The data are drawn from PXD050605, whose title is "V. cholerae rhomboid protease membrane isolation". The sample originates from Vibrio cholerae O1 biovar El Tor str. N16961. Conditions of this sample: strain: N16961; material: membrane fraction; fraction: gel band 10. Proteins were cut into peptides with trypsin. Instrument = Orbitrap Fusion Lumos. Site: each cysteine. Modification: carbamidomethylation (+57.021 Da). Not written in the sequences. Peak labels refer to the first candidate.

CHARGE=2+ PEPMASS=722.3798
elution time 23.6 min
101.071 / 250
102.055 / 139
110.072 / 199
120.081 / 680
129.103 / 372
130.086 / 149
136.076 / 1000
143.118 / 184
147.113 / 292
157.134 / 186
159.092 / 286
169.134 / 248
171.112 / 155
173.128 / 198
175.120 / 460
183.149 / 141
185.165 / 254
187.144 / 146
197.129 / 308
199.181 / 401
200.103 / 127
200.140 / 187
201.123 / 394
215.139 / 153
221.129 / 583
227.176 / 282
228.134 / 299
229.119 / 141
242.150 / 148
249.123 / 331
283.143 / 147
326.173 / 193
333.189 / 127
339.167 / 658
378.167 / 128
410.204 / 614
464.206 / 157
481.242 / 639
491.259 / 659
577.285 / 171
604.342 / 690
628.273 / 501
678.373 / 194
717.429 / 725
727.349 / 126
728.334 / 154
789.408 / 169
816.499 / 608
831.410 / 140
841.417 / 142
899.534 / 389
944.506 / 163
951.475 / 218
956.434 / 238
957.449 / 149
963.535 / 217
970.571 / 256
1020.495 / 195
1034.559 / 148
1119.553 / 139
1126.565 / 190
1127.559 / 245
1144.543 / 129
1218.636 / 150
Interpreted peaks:
y1: 175.120
y3: 333.189
y5: 491.259
y6: 604.342
y7: 717.429
y8: 816.499
y9: 963.535
y10: 1034.559
b3: 339.167
b4: 410.204
b5: 481.242
b6: 628.273
b7: 727.349
y9-CH4SO: 899.534
y10-CH4SO: 970.571
a2: 197.129
immonium Q: 101.071
Ranking: {"[-17.0265]-QLNAAM[+15.9949]VILGTTGR": "high"}
Molecular formula: C61H106N18O20S | Precursor mass error: -7.0 ppm | Bond coverage: 9 of 13 | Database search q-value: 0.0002 | Protein: UspA domain-containing protein (VC_1433, Q9KS28) | Residues: 261-274